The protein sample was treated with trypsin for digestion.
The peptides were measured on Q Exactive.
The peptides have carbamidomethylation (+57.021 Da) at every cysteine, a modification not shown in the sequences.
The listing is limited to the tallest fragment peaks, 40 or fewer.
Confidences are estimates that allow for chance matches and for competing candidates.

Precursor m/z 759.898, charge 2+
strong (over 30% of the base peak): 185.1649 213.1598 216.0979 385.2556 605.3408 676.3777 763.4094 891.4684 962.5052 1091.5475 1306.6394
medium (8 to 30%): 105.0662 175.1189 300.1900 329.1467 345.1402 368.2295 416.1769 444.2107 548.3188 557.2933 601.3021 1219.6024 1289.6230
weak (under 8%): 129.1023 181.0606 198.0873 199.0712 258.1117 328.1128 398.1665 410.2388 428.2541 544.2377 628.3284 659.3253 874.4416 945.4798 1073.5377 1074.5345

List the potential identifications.
IVSQEAQSAGYPLR
ID confidence: 0.99
Competing matches: -

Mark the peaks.
1306.6394 y12, 185.1649 a2, 962.5052 y9, 763.4094 y7, 385.2556 y3, 1091.5475 y10, 891.4684 y8, 213.1598 b2, 605.3408 y5, 216.0979 internal SQ, 676.3777 y6, 345.1402 internal SQE, 175.1189 y1, 1219.6024 y11, 416.1769 internal SQEA, 548.3188 y4, 1289.6230 y12-NH3, 601.3021 y11-H2O^2+, 557.2933 b5, 368.2295 y3-NH3, 444.2107 internal VSQE, 329.1467 internal QEA, 300.1900 b3, 874.4416 y8-NH3, 410.2388 b4-H2O, 945.4798 y9-NH3, 628.3284 b6, 1073.5377 y10-H2O, 428.2541 b4, 198.0873 internal SQ-H2O

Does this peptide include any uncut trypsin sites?
Zero.

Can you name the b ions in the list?
b2, b3, b4, b5 and b6.